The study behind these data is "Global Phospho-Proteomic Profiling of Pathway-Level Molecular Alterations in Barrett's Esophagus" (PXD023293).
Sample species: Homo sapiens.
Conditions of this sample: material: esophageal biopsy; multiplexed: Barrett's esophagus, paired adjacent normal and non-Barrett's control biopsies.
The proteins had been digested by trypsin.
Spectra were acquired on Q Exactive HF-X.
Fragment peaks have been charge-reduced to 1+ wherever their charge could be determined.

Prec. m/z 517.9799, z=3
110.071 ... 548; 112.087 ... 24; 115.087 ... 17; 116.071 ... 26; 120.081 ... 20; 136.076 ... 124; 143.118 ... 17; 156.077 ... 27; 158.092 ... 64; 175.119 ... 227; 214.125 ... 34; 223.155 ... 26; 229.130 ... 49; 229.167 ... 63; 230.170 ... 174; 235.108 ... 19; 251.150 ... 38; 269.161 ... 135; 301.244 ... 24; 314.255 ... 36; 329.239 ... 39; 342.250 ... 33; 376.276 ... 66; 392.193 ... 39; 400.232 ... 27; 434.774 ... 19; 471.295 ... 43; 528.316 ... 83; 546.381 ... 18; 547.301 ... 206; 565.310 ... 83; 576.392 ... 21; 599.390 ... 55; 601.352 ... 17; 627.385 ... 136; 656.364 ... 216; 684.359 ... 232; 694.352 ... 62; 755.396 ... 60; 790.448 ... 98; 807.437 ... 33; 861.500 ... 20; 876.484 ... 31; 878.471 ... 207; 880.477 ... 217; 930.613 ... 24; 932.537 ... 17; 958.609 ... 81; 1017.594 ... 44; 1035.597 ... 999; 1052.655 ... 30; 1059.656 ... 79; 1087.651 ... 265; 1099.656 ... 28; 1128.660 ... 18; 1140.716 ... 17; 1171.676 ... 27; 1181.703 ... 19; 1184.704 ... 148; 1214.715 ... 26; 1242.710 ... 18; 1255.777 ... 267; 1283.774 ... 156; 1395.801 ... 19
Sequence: (+229.16)-VSQGK(+229.16)EPVHL
Posterior probability: 98%
Modifications: a TMT 6/10/11-plex tag on the N-terminus and a TMT 6/10/11-plex tag on K5
Molecular formula: C64[13C]8H120N16[15N]2O19
Theoretical neutral mass: 1550.9186 Da
Precursor mass error: -0.5 ppm
Matched intensity: 34%
Bond coverage: 6 of 9
Protein's organism: Homo sapiens
Neutral mass: 1550.918 Da
Peptide ends: one end was not made by the enzyme
Stretches of unproven order: S2-G4, H9-L10
Peaks accounted for: 110.071 is imm. H, 230.170 is whole tag, 251.150 is y2-H2O+, 269.161 is y2+, 301.244 is a1+, 329.239 is b1+, 471.295 is b5-NH3++, 601.352 is b4+, 930.613 is a5+, 958.609 is b5+, 1059.656 is a6+, 1087.651 is b6+, 1184.704 is b7+, 1255.777 is a8+, 1283.774 is b8+